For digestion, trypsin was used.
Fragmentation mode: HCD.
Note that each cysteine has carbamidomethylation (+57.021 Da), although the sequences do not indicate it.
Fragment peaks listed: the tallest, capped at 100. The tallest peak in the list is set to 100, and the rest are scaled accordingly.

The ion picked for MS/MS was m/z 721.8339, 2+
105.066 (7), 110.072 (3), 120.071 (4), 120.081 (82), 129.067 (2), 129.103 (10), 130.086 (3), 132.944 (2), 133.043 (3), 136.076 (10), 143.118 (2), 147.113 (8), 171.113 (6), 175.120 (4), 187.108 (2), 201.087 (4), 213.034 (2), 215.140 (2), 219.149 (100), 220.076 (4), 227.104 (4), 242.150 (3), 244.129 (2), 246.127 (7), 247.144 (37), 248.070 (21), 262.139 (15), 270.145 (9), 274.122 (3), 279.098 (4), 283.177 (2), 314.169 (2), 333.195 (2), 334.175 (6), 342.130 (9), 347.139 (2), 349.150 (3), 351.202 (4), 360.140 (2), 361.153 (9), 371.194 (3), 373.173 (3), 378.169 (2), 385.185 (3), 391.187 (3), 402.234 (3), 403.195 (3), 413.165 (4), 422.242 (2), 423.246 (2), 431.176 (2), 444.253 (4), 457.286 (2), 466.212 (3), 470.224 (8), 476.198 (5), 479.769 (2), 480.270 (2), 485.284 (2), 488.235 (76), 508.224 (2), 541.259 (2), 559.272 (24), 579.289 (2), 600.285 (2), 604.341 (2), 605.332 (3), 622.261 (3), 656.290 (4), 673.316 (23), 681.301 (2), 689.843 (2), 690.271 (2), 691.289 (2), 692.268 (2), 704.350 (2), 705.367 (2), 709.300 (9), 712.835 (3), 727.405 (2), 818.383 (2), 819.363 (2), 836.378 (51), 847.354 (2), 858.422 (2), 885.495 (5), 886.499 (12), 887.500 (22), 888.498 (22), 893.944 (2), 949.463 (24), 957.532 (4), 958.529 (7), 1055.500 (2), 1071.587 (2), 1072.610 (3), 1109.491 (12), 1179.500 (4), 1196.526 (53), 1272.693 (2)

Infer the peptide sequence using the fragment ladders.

Precursor at m/z 721.8339 and 2+, hence neutral mass 1441.653 Da.

We read the y series from the C-terminus, starting from water plus a proton (19.018):
y1 147.113: +128.095 = K
y2 262.139: +115.026 = D
y3 391.187: +129.048 = E
y4 488.235: +97.048 = P
y5 559.272: +71.037 = A
y6 673.316: +114.044 = N
y7 836.378: +163.062 = Y
y8 949.463: +113.085 = L/I
y9 1109.491: +160.028 = C(+57.02)
y10 1196.526: +87.035 = S
Step from the last y ion to MH+: 246.13 = a gap, perhaps F + V

b-ion series, N-terminus onward, starting at 1.007 (a proton):
b2 247.144: +246.137 = a gap, perhaps F + V
b3 334.175: +87.031 = S

These steps get as far as [246.137 Da]SCLYNAPEDK, leaving the gaps open. Read L as L or I.

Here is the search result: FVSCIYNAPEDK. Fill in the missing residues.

Gap 246.137 -> FV (246.137)
Its calculated mass is 1441.655 Da, and the precursor gives 1441.653.

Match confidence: 99%
Fragment assignments:
- 120.081: imm(F)
- 129.103: y1-H2O
- 130.086: y1-NH3
- 133.043: imm(C(cam))
- 136.076: imm(Y)
- 147.113: y1
- 187.108: int VS
- 219.149: a2
- 220.076: int SC-CO
- 227.104: int PE
- 244.129: y2-H2O
- 246.127: int CI-CO
- 247.144: b2
- 248.070: int SC
- 262.139: y2
- 274.122: int CI
- 334.175: b3
- 342.130: int PED
- 347.139: int VSC
- 349.150: int YNA
- 361.153: int SCI
- 373.173: y3-H2O
- 391.187: y3
- 413.165: int APED
- 470.224: y4-H2O
- 476.198: b4-H2O
- 488.235: y4
- 541.259: y5-H2O
- 559.272: y5
- 656.290: y6-NH3
- 673.316: y6
- 712.835: parent-H2O^2
- 836.378: y7
- 949.463: y8
- 1109.491: y9
- 1179.500: y10-NH3
- 1196.526: y10